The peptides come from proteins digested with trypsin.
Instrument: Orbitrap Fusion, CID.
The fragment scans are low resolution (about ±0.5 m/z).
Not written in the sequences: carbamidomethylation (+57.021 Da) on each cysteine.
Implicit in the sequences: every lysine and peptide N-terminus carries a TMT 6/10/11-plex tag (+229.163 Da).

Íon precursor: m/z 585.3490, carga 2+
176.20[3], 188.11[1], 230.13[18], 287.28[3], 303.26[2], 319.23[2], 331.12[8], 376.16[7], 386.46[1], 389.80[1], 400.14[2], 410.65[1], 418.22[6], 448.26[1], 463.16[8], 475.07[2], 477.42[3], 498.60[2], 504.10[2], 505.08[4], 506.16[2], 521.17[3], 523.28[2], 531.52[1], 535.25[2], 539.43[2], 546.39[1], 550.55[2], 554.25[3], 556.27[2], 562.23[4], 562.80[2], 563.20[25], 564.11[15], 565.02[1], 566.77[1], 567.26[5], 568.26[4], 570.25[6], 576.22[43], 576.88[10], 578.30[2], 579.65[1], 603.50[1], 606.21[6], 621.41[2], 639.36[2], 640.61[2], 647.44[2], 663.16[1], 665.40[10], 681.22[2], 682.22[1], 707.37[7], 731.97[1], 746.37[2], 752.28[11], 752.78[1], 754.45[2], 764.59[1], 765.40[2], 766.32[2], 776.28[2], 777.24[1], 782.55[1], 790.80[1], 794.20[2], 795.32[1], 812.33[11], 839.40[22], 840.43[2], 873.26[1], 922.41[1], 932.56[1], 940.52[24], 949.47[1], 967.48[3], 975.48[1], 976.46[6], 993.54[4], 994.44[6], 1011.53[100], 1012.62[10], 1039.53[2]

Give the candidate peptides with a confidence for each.
1. TSSTTSK, probability 99%

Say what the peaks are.
576.22 precursor-H2O^2 | 839.40 y6 | 752.28 y5 | 665.40 y4 | 463.16 y2 | 331.12 b1 | 376.16 y1 | 707.37 b5 | 418.22 b2 | 606.21 b4 | 505.08 b3 | 400.14 b2-H2O | 303.26 a1 | 840.43 y6 isotope | 794.20 b6 | 795.32 b6 isotope

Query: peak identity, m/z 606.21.
m/z 606.21 is identified as b4, representing the first 4 residues (TSST), charge 1+.